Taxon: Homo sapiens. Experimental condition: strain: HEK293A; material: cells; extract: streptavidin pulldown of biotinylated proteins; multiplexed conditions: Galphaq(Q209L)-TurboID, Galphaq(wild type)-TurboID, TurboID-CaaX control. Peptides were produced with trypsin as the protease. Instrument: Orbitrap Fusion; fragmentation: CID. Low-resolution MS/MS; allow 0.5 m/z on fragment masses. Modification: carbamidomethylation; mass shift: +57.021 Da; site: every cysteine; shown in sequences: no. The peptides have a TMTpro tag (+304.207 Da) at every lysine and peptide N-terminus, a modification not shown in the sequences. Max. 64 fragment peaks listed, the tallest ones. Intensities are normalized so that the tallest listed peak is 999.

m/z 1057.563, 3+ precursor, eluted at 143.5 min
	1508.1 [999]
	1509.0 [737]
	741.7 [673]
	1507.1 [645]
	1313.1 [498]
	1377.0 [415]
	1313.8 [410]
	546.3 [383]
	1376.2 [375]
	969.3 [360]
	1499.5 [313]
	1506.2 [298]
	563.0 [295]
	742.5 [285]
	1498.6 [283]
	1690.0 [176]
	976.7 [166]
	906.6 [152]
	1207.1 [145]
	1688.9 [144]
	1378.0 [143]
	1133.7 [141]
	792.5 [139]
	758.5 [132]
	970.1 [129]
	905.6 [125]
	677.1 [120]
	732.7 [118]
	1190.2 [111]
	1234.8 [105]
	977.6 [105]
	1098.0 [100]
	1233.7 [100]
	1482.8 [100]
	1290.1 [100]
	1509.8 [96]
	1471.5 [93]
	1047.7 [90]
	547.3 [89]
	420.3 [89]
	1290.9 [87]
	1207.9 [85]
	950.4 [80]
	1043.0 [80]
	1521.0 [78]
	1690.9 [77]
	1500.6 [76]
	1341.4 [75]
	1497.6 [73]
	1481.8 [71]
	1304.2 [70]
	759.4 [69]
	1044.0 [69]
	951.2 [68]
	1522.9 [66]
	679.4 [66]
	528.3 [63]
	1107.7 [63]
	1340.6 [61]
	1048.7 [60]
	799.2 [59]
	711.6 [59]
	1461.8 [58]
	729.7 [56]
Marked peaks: no assignments
Candidate: unknown
Observed mass: 3169.667 Da